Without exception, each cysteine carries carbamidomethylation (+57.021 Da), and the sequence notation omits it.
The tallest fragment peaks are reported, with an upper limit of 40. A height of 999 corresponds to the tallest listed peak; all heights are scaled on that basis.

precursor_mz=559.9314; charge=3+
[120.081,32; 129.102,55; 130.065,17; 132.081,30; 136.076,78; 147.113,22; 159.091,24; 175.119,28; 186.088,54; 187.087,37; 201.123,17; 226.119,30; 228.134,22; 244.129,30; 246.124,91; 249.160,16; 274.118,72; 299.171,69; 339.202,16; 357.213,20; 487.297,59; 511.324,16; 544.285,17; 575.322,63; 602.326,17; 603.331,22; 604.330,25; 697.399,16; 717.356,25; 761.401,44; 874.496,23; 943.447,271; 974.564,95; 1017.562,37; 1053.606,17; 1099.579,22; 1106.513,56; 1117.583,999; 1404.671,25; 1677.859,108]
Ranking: {"SWANLYPEDDPSRK": "99%"}
Mods: none
Formula: C74H108N20O25
Monoisotopic mass: 1676.7794 Da
Intensity explained: 32%
Bond coverage: 7 of 13
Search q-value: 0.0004
Measured neutral mass: 1676.772 Da
Order not fixed by the main ion series: S1-W2, A3-L5, P7-E8, P11-R13
Fragment annotation:
mz,ion
129.102,y1-H2O
136.076,immonium Y
147.113,y1
159.091,immonium W
246.124,a2
274.118,b2
299.171,internal ANL
487.297,y4
602.326,y5
717.356,y6
943.447,y8
1106.513,y9
1404.671,y12

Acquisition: Sampled organism(s): Arabidopsis thaliana. Digestion protease: trypsin. Tandem mass spectra were obtained on Q Exactive HF. Fragment m/z values are singly charged equivalents where a charge could be assigned, and as recorded otherwise.